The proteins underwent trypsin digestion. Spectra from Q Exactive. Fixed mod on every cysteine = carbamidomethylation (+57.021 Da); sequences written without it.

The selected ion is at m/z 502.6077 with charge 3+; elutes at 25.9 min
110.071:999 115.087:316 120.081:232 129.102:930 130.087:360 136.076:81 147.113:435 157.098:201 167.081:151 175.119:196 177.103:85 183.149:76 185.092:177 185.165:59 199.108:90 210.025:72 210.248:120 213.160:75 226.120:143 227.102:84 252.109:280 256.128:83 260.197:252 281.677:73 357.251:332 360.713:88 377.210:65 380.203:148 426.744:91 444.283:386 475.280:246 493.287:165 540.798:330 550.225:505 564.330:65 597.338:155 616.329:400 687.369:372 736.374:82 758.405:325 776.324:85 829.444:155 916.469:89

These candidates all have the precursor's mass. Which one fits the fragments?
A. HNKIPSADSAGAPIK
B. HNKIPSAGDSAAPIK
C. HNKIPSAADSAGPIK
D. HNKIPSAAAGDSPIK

Answer: D

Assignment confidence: almost certain, 99%
Ions assigned:
147.113 → y1+
260.197 → y2+
357.251 → y3+
444.283 → y4+
616.329 → y6+
687.369 → y7+
758.405 → y8+
829.444 → y9+
916.469 → y10+
252.109 → b2+
380.203 → b3+
493.287 → b4+
129.102 → y1-H2O+
130.087 → y1-NH3+
475.280 → b4-H2O+
157.098 → internal-PS-CO
167.081 → internal-PS-H2O
185.092 → internal-PS
256.128 → internal-PSA
110.071 → imm(H)